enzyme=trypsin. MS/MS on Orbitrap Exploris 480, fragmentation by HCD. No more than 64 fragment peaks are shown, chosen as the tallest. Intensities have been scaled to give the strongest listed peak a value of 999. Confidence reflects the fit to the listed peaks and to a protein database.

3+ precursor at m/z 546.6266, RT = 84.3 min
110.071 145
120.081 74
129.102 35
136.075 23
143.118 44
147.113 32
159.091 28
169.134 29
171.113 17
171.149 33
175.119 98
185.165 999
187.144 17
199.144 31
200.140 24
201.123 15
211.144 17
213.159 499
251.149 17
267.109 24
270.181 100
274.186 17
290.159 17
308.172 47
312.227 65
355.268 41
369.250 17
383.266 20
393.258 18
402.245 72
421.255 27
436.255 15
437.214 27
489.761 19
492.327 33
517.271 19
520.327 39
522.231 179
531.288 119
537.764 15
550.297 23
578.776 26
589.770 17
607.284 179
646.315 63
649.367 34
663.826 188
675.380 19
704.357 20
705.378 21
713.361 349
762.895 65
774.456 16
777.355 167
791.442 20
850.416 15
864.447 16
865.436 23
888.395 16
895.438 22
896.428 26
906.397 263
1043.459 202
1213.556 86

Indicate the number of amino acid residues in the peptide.
15 amino acid residues.

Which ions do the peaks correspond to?
110.071: imm. H
143.118: internal-IG-CO
171.113: internal-IG
171.149: internal-VV-CO
175.119: y1
185.165: a2
199.144: internal-VV
213.159: b2
251.149: internal-LH
267.109: internal-HE
270.181: internal-VIG
274.186: y2
308.172: internal-GLH
312.227: b3
369.250: internal-VVIG
383.266: internal-VIGL
402.245: y4
421.255: internal-IGLH
437.214: internal-GLHE
522.231: y9(2+)
531.288: y5
578.776: y10(2+)
607.284: y11(2+)
646.315: y6
663.826: y12(2+)
704.357: y13-H2O(2+)
713.361: y13(2+)
762.895: y14(2+)
777.355: y7
888.395: y8-H2O
906.397: y8
1043.459: y9
1213.556: y11

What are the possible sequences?
- LVVIGLHEMDEGAVR (confidence 99%)

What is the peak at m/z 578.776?
The ion at m/z 578.776 is y10(2+), corresponding to the last 10 residues (LHEMDEGAVR), charge 2+.

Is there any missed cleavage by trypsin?
The peptide contains none.